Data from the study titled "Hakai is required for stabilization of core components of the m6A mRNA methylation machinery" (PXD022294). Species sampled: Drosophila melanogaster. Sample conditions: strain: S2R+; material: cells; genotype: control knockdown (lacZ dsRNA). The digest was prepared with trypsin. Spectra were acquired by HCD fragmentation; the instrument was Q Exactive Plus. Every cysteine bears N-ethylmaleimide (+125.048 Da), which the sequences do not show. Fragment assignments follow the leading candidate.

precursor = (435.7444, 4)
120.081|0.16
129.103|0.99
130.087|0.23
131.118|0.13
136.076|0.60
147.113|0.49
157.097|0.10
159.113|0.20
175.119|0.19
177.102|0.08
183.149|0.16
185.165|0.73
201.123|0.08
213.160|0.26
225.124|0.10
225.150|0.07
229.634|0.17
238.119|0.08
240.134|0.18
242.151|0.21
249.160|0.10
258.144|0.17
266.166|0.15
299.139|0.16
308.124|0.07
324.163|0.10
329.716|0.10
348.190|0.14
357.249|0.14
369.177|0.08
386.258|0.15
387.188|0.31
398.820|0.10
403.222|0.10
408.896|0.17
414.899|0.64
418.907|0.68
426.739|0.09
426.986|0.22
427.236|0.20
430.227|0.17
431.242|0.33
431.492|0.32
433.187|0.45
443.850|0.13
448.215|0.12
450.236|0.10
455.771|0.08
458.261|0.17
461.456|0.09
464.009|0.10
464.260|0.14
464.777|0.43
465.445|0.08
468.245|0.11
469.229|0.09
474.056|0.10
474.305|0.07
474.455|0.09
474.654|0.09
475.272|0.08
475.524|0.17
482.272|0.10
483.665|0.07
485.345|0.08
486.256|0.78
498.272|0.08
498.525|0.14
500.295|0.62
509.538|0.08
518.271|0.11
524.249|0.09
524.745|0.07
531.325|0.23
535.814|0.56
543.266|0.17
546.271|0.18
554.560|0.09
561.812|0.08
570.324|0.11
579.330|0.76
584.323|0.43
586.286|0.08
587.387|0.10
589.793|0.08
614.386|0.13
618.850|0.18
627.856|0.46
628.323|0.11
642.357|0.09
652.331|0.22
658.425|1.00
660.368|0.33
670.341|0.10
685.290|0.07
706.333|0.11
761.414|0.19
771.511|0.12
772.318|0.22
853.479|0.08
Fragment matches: 147.113 -> y1 +K | 357.249 -> y3 +PI | 485.345 -> y4 +K | 614.386 -> y5 +E | 464.777 -> y8++ +GEK | 500.295 -> y9++ +A | 535.814 -> y10++ +A | 579.330 -> y11++ +S | 627.856 -> y12++ +P | 418.907 -> y12+++ | 258.144 -> b2 +KE | 387.188 -> b3 +E | 486.256 -> b4 +V | 670.341 -> b6 +PS | 129.103 -> y1-H2O | 130.087 -> y1-NH3 | 455.771 -> y8-H2O++ | 570.324 -> y11-H2O++ | 618.850 -> y12-H2O++ | 240.134 -> b2-H2O | 369.177 -> b3-H2O | 468.245 -> b4-H2O | 469.229 -> b4-NH3 | 652.331 -> b6-H2O | 458.261 -> a4 | 431.242 -> prec-H2O++++ | 431.492 -> prec-NH3++++
Match: KEEVPSAAGEKEKPIK - high
Formula: C76H130N20O26 | Mass error: +1.1 ppm | Backbone bonds with an ion: 11 of 15 | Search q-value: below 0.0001 | Species: Drosophila melanogaster | Neutral mass: 1738.948 Da | Order taken from the database: K1-E2, G9-K11, P14-I15